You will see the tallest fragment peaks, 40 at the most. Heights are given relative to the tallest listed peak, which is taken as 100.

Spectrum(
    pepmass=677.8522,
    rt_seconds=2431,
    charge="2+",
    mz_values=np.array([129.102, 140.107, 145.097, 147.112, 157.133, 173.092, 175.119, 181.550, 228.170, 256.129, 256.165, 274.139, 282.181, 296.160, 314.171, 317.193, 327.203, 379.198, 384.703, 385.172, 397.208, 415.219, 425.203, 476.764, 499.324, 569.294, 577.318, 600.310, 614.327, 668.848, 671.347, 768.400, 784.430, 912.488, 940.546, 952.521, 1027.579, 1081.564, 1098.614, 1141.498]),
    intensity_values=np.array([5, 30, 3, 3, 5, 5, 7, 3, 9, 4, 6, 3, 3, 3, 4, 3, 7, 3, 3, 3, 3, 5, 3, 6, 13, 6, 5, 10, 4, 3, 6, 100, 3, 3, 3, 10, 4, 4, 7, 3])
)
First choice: TATEK[+56.0262]PGPAEAAR
Confidence in the match: strong, 90%
Lower-ranked matches: none
Mods: propionylation on K5 | Chemical formula: C57H95N17O21 | Precursor mass error: +0.7 ppm | Backbone bonds with an ion: 8 of 12 | Source protein: NADPH:adrenodoxin oxidoreductase, mitochondrial (FDXR, P22570) | Protein positions: 283-295 | Order taken from the database: T1-A2, P8-E10
Peak assignments:
175.119	y1
317.193	y3
614.327	y6
671.347	y7
768.400	y8
384.703	y8(2+)
952.521	y9
476.764	y9(2+)
1081.564	y10
173.092	b2
274.139	b3
256.129	b3-18
385.172	b4-18
569.294	b5-18
145.097	a2
668.848	precursor-18(2+)
282.181	int K[+56.0262]P
296.160	int EK[+56.0262]-18
314.171	int EK[+56.0262]
397.208	int TEK[+56.0262]-18
415.219	int TEK[+56.0262]

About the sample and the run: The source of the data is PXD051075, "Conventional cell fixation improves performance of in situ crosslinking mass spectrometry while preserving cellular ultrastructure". Species listed for the study: Escherichia coli and Homo sapiens. The protease used was trypsin. Instrument: Orbitrap Eclipse; fragmentation: HCD.